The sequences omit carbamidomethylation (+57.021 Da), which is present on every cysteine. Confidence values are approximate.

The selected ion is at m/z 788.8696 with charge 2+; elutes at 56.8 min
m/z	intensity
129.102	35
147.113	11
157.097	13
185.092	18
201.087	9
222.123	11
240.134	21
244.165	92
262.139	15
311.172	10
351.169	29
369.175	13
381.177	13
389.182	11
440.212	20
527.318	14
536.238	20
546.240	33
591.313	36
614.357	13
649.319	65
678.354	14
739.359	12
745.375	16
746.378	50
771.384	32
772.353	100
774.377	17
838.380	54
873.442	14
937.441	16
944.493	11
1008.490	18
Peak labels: y1-H2O+ at 129.102; y1+ at 147.113; b2-H2O+ at 222.123; b2+ at 240.134; b3-H2O+ at 351.169; b3+ at 369.175; y3+ at 381.177; b4+ at 440.212; y5-CH4SO+ at 527.318; y5+ at 591.313; y6+ at 678.354; b7+ at 739.359; y7-CH4SO+ at 774.377; y7+ at 838.380; y8-CH4SO+ at 873.442; y8+ at 937.441; y9+ at 1008.490
Peptide call: [-17.0265]-QKEAEAVCSPIM[+15.9949]SK (99%)
Formula: C65H109N17O24S2; Calculated mass: 1575.7273 Da; Precursor error: -1.7 ppm; Share of listed intensity explained: 41%; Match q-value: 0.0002; Source protein: Heat shock 70 kDa protein (PBANKA_0711900, A0A509AK78); Location: 608-621; Species: Plasmodium berghei

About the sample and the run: For digestion, trypsin was used. Instrument = Q Exactive Plus.